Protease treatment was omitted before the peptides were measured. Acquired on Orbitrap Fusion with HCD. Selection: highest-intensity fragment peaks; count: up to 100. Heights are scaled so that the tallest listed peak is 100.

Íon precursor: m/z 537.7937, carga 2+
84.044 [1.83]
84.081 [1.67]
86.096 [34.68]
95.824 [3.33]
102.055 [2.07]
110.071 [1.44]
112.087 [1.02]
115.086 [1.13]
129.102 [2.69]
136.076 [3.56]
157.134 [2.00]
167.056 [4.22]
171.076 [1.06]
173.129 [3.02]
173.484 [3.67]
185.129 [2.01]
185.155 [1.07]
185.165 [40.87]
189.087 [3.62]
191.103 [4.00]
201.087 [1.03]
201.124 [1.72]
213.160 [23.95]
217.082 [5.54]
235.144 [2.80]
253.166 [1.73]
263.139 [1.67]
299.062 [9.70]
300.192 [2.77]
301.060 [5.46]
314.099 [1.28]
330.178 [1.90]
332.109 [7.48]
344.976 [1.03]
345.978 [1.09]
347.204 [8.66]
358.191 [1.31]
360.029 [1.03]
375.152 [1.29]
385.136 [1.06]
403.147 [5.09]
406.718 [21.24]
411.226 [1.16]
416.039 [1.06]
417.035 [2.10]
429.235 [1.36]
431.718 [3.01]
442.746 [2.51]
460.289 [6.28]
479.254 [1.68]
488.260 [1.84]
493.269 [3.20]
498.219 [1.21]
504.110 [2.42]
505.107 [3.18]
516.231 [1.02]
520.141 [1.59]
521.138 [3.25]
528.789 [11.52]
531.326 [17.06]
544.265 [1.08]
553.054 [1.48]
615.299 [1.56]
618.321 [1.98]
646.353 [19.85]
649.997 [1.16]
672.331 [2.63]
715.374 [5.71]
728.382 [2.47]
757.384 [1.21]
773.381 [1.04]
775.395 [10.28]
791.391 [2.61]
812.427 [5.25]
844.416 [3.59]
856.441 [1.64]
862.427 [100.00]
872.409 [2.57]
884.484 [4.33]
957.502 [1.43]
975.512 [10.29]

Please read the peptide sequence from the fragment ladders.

From precursor m/z 537.7937 and charge 2+, the neutral mass comes to 1073.573 Da.

Beginning at water plus a proton (19.018), read the y ions from the C-terminus:
y2 191.103: +172.085 = possibly A + T
y3 347.204: +156.101 = R
y4 460.289: +113.085 = L/I
y5 531.326: +71.037 = A
y6 646.353: +115.027 = D
y7 775.395: +129.042 = E
y8 862.427: +87.032 = S
y9 975.512: +113.085 = L/I
MH+ exceeds the last y ion by 99.07, corresponding to V

Starting from a proton (1.007), the b series reads from the N-terminus:
b2 213.160: +212.153 = possibly L/I + V
b3 300.192: +87.032 = S
b4 429.235: +129.043 = E
b5 544.265: +115.030 = D
b6 615.299: +71.034 = A
b7 728.382: +113.083 = L/I
b8 884.484: +156.102 = R
MH+ - H2O - last b ion: 172.09 = possibly A + T

From these steps alone: VLSEDALR[172.085 Da]. Read L as L or I.

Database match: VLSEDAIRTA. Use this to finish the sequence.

TA accounts for the 172.085 gap (calc. 172.085).
The whole peptide comes to 1073.572 Da, against 1073.573 measured.

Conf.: 99%
Peak annotations:
84.044  imm E-H2O
86.096  imm L/I
102.055  imm E
112.087  imm R-NH3
157.134  int(AI-CO)
173.129  int(LS-CO)
185.129  int(AI)
185.165  a2
189.087  int(SE-CO)
191.103  y2
201.124  int(LS)
213.160  b2
217.082  int(SE)
300.192  b3
314.099  int(SED-H2O)
330.178  y3-NH3
332.109  int(SED)
347.204  y3
403.147  int(SEDA)
411.226  b4-H2O
429.235  b4
431.718  y8++
442.746  b8++
460.289  y4
479.254  y9-H2O++
488.260  y9++
493.269  b9++
528.789  parent-H2O++
531.326  y5
544.265  b5
615.299  b6
646.353  y6
728.382  b7
757.384  y7-H2O
775.395  y7
844.416  y8-H2O
862.427  y8
884.484  b8
957.502  y9-H2O
975.512  y9